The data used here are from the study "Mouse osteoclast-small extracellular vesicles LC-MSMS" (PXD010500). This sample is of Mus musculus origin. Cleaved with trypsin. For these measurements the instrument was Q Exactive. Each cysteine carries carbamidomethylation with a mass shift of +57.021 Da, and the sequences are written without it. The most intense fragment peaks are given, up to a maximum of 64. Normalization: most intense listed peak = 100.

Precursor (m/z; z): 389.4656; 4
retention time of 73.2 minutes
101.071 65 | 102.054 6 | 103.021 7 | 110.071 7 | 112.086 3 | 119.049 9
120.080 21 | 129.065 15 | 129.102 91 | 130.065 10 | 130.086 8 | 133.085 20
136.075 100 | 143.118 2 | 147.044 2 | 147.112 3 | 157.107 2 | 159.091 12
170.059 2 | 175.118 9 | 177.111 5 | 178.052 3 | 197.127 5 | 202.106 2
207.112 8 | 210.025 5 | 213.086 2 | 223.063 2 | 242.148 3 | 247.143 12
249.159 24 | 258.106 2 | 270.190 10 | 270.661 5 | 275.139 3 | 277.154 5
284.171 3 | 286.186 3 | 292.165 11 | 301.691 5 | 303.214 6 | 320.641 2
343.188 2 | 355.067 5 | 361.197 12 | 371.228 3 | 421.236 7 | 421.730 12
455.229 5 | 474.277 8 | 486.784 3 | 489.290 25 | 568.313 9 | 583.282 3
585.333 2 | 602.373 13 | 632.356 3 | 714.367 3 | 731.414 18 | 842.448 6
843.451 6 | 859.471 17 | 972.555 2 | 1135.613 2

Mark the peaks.
| m/z | ion |
|---|---|
| 101.071 | a2+ |
| 102.054 | imm. E |
| 112.086 | imm. R-NH3 |
| 129.065 | b2+ |
| 129.102 | y1-H2O+ |
| 130.086 | y1-NH3+ |
| 136.075 | imm. Y |
| 147.112 | y1+ |
| 159.091 | imm. W |
| 242.148 | int. IQ |
| 249.159 | int. YI-CO |
| 258.106 | int. QE |
| 277.154 | int. YI |
| 286.186 | y2-NH3+ |
| 292.165 | int. YK |
| 301.691 | y4++ |
| 303.214 | y2+ |
| 343.188 | int. WR |
| 421.236 | y6-H2O++ |
| 421.730 | y6-NH3++ |
| 455.229 | int. YKY |
| 486.784 | y7++ |
| 489.290 | y3+ |
| 568.313 | y8++ |
| 583.282 | b5+ |
| 602.373 | y4+ |
| 632.356 | y9++ |
| 731.414 | y5+ |
| 842.448 | y6-NH3+ |
| 843.451 | y6-NH3+ isotope |
| 859.471 | y6+ |
| 972.555 | y7+ |
| 1135.613 | y8+ |

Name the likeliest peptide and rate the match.
* GAYKYIQELWRK (confidence 99%)

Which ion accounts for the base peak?
m/z 136.075 is due to imm. Y, that is, the immonium ion of tyrosine.

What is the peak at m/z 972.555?
m/z 972.555 is identified as y7+, representing the last 7 residues (IQELWRK), charge 1+.